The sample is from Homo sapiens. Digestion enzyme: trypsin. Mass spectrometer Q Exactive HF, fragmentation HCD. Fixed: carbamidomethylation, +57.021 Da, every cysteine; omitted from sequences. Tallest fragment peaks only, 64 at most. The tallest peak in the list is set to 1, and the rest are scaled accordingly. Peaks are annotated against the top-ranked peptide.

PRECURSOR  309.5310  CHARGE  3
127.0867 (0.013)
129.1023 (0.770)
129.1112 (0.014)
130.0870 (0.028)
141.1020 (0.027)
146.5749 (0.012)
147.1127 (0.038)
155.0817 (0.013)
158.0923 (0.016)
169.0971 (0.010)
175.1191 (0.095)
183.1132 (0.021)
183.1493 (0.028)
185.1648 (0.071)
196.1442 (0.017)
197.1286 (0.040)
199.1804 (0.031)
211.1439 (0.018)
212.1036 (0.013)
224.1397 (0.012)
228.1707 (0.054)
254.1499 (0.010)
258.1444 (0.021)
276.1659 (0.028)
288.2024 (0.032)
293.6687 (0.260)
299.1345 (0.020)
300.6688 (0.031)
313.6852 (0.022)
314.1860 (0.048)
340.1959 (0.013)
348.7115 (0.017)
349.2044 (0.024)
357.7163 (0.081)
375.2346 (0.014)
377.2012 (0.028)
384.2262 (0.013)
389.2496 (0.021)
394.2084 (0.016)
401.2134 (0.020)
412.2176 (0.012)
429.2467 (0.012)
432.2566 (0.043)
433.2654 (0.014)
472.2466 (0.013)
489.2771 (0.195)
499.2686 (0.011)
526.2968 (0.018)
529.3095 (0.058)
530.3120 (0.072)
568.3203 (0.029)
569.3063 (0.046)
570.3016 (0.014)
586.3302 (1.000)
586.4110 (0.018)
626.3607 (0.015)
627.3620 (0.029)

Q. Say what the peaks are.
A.
175.12: y(1) +R
288.20: y(2) +L
375.23: y(3) +S
432.26: y(4) +G
489.28: y(5) +G
586.33: y(6) +P
293.67: y(6)++
357.72: y(7)++ +K
158.09: y(1)-NH3
472.25: y(5)-NH3
568.32: y(6)-H2O
569.31: y(6)-NH3
348.71: y(7)-H2O++
349.20: y(7)-NH3++
211.14: b(4)-NH3++
185.16: a(2)
127.09: int PG-CO
155.08: int PG
212.10: int PGG
228.17: int VK
258.14: int GSL
299.13: int PGGS
340.20: int KPGG
412.22: int PGGSL

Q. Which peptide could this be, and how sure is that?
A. LVKPGGSLR
Certainty: near certain

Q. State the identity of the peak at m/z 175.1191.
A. m/z 175.1191 is y(1): the last residue (R), charge 1+.

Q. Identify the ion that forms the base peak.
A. The peak at m/z 586.3302 is the ion y(6), which here means the last 6 residues (PGGSLR), charge 1+.

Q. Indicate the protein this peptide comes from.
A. Immunoglobulin heavy variable 3-11 (IGHV3-11, P01762), residues 30 to 38 (not unique: other genes encoding it, 2).

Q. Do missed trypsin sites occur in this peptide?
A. Missed sites: 0.